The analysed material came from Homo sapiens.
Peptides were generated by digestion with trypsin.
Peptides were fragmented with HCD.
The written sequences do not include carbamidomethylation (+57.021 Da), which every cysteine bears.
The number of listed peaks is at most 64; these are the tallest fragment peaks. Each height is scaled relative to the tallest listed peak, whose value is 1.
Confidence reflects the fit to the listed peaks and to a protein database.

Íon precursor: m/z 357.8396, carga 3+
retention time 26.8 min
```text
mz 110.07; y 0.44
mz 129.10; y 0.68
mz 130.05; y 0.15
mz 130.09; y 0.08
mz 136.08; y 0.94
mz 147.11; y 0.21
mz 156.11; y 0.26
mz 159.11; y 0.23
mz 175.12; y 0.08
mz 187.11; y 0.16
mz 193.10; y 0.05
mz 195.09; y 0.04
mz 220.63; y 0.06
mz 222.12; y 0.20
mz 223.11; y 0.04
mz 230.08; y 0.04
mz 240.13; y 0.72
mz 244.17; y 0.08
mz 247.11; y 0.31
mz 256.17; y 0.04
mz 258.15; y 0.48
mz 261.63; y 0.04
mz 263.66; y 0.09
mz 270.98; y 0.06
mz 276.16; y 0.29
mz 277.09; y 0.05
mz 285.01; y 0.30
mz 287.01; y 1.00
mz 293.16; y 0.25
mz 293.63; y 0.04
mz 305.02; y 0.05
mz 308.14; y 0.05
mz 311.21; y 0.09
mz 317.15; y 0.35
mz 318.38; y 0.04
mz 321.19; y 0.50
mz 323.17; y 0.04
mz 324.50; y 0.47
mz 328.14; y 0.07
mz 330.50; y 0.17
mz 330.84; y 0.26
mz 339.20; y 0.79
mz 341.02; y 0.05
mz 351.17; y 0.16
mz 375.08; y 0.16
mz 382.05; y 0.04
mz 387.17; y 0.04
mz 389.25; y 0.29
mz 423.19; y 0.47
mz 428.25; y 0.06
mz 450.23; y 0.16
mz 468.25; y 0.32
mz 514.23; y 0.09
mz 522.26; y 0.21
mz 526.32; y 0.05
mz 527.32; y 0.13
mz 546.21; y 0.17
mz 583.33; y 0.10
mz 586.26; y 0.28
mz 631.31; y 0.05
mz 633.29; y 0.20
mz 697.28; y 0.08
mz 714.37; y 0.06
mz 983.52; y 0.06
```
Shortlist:
* EKVEYM[Oxidation]EK | 99%
Modifications: oxidation on M6; Precursor error: +1.5 ppm; Bonds covered: 5 of 7; From protein: Merlin (NF2, P35240); Observed mass: 1070.497 Da; Order taken from the database: E1-K2, V3-E4
Labelled peaks: 136.08 = imm. Y, 339.20 = b3-H2O, 240.13 = b2-H2O, 129.10 = y1-H2O, 258.15 = b2, 423.19 = y3, 468.25 = b4-H2O, 276.16 = y2, 586.26 = y4, 522.26 = y4-CH4SO, 147.11 = y1, 697.28 = y5-H2O, 130.09 = y1-NH3, 631.31 = b5-H2O, 261.63 = y4-CH4SO++, 293.63 = y4++